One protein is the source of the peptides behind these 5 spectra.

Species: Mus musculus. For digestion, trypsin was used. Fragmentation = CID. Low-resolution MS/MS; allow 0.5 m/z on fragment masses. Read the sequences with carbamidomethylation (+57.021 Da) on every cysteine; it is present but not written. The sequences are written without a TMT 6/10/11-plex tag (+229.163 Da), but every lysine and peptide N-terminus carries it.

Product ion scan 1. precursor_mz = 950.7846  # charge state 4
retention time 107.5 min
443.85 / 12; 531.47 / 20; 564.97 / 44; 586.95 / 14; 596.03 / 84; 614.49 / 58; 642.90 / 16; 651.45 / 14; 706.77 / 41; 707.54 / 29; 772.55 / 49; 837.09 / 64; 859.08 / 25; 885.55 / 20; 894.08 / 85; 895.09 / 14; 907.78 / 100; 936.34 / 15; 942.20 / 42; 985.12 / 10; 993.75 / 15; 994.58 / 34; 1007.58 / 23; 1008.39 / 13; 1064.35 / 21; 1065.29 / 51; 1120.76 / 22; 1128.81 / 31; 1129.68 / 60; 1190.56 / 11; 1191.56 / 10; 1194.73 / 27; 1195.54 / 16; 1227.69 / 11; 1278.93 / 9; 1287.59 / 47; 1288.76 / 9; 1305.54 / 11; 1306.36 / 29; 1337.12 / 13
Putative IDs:
1. KIGELEVGQMENISPGQIIDEPIRPVNIPR (confidence 99%)
Identified fragments:
mz,ion
531.47,y9++
1190.56,y10
596.03,y10++
859.08,y15++
907.78,y16++
1007.58,y18++
1194.73,y21++
1287.59,y23++
1337.12,y24++
443.85,b4++
1128.81,b6
564.97,b6++
1227.69,b7
614.49,b7++
642.90,b8++
706.77,b9++
772.55,b10++
837.09,b11++
894.08,b12++
1305.54,y11 or b20++

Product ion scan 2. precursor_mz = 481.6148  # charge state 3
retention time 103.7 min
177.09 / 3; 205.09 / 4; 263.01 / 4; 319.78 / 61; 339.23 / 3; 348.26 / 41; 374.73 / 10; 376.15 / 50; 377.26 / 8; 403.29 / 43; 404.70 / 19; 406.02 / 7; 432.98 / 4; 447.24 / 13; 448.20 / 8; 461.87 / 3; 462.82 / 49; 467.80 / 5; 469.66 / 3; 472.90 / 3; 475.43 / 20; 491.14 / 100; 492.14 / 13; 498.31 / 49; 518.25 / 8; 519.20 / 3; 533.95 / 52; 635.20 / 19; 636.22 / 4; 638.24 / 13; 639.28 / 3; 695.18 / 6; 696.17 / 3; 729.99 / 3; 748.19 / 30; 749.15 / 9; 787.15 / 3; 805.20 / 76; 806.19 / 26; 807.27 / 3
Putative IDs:
1. YIEIGFDK (confidence 99%)
Identified fragments:
mz,ion
376.15,y1
491.14,y2
638.24,y3
319.78,y3++
695.18,y4
348.26,y4++
404.70,y5++
469.66,y6++
635.20,b3
748.19,b4
374.73,b4++
805.20,b5
403.29,b5++
533.95,b7++
339.23,y4-H2O++
467.80,b6-H2O++
475.43,p-H2O+++
377.26,y1 isotope
492.14,y2 isotope
636.22,b3 isotope
639.28,y3 isotope
696.17,y4 isotope
749.15,b4 isotope
806.19,b5 isotope

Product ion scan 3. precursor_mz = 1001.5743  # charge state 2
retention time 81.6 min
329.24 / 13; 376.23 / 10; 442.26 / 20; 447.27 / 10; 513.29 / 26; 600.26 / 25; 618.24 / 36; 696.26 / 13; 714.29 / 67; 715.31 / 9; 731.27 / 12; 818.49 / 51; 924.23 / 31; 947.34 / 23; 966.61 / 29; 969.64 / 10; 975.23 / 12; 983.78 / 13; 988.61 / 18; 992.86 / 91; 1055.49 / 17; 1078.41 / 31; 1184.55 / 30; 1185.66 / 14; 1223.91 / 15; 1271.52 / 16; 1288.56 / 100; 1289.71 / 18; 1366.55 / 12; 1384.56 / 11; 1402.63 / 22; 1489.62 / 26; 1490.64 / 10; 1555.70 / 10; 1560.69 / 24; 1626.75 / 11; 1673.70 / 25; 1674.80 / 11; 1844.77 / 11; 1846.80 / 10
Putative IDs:
1. VLASNPIMESIGNAK (confidence 99%)
Identified fragments:
mz,ion
376.23,y1
447.27,y2
618.24,y4
731.27,y5
818.49,y6
947.34,y7
1078.41,y8
1288.56,y10
1402.63,y11
1489.62,y12
1560.69,y13
1673.70,y14
329.24,b1
442.26,b2
513.29,b3
600.26,b4
714.29,b5
1055.49,b8
1184.55,b9
1271.52,b10
1384.56,b11
1555.70,b13
1626.75,b14
696.26,b5-H2O
1366.55,b11-H2O
992.86,p-H2O++
715.31,b5 isotope
1185.66,b9 isotope
1289.71,y10 isotope
1490.64,y12 isotope
1674.80,y14 isotope

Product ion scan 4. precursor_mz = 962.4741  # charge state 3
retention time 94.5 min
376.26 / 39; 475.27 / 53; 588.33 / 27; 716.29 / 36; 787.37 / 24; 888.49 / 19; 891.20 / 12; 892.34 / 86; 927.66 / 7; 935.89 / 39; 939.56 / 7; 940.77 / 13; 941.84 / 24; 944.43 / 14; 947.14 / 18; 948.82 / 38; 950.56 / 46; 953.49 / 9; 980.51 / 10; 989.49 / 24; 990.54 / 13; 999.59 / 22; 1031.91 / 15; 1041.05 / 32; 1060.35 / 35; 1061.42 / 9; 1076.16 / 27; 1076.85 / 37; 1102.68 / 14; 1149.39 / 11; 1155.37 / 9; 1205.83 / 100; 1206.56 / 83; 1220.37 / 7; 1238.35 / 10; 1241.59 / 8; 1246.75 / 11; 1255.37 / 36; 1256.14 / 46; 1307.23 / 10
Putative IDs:
1. TDDDAEAICSMCNALTTAQIVK (confidence 99%)
Identified fragments:
mz,ion
376.26,y1
475.27,y2
588.33,y3
716.29,y4
787.37,y5
888.49,y6
989.49,y7
1102.68,y8
1060.35,b8
1220.37,b9
892.34,b14++
948.82,b15++
999.59,b16++
1149.39,b19++
1205.83,b20++
1255.37,b21++
939.56,b15-H2O++
1041.05,b17-H2O++
1246.75,b21-H2O++
990.54,y7 isotope
1061.42,b8 isotope

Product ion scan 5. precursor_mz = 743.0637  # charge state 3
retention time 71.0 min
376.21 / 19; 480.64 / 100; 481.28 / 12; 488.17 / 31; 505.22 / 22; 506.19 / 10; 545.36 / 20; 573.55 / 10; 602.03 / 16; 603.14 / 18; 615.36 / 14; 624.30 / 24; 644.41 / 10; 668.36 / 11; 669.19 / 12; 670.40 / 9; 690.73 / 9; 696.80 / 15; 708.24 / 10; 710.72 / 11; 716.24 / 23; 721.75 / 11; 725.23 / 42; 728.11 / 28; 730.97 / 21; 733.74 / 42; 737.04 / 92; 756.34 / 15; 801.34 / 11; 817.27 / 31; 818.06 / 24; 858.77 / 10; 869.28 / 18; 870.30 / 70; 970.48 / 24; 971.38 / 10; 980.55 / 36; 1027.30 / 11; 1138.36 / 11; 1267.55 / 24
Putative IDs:
1. RTSSIADEGTYTLDSILR (confidence 99%)
Identified fragments:
mz,ion
488.17,y4
603.14,y5
716.24,y6
817.27,y7
980.55,y8
1138.36,y10
1267.55,y11
480.64,b7++
545.36,b8++
573.55,b9++
624.30,b10++
870.30,b14++
970.48,b16++
1027.30,b17++
615.36,b10-H2O++
696.80,b11-H2O++
756.34,b12++ or b5-H2O
737.04,p-H2O+++

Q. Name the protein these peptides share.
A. Unconventional myosin-Va (Myo5a, Q99104).